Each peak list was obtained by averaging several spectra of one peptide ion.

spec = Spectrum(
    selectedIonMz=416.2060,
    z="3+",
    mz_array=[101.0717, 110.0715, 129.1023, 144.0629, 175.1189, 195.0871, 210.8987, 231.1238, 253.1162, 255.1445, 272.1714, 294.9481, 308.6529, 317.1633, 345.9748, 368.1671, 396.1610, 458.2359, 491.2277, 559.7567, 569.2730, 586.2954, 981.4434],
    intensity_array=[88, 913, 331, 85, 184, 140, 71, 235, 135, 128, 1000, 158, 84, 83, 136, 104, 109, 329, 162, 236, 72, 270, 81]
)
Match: KHGNSHQGEPR
Posterior probability: 99%
Chemical formula: C50H79N21O17
Monoisotopic mass: 1245.5963 Da
Share of listed intensity explained: 72%
Source protein: Keratin, type I cytoskeletal 10 (KRT10, P13645)
Residues: 184-194
Species: Homo sapiens
Order taken from the database: G3-H6, G8-E9
Fragment annotation: immonium Q at 101.0717; immonium H at 110.0715; y1 at 175.1189; HG internal at 195.0871; y2-NH3 at 255.1445; y2 at 272.1714; HGNS internal at 396.1610; y4 at 458.2359; y9++ at 491.2277; y10++ at 559.7567; y5-NH3 at 569.2730; y5 at 586.2954; y9 at 981.4434

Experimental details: The biological material was derived from Homo sapiens. Ions fragmented via HCD.